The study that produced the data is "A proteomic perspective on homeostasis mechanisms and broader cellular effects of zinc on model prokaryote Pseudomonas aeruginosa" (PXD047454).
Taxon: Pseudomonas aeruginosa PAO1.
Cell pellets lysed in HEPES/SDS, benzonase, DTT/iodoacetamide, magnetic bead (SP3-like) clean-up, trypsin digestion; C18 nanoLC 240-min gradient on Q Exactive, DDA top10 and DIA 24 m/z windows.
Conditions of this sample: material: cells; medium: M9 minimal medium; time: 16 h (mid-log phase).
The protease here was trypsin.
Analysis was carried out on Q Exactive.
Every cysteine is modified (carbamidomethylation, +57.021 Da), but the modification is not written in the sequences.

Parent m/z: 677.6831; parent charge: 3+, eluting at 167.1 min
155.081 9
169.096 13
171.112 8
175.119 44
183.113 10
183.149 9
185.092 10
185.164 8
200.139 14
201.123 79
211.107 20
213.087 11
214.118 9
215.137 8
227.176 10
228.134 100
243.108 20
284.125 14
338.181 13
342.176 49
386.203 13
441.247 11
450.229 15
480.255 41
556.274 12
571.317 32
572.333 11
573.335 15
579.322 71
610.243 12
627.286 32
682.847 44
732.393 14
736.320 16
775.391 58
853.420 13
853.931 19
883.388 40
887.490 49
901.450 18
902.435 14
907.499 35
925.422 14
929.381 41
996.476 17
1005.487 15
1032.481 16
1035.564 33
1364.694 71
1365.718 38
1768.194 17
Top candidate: SIHGPEDFIQTNIVGTFR (prob. 0.99)
Modified residues: none
Calculated monoisotopic mass: 2030.0221 Da
Bonds covered: 9 of 17
Source protein: dTDP-glucose 4,6-dehydratase (rmlB, Q9HU24)
Taxon: Pseudomonas aeruginosa
Measured neutral mass: 2030.027 Da
Peak labels: 175.119 y1 | 183.113 b2-18 | 201.123 b2 | 284.125 internal-GPE | 338.181 b3 | 480.255 y4 | 579.322 y5 | 736.320 b7 | 883.388 b8 | 907.499 y8 | 996.476 b9 | 1035.564 y9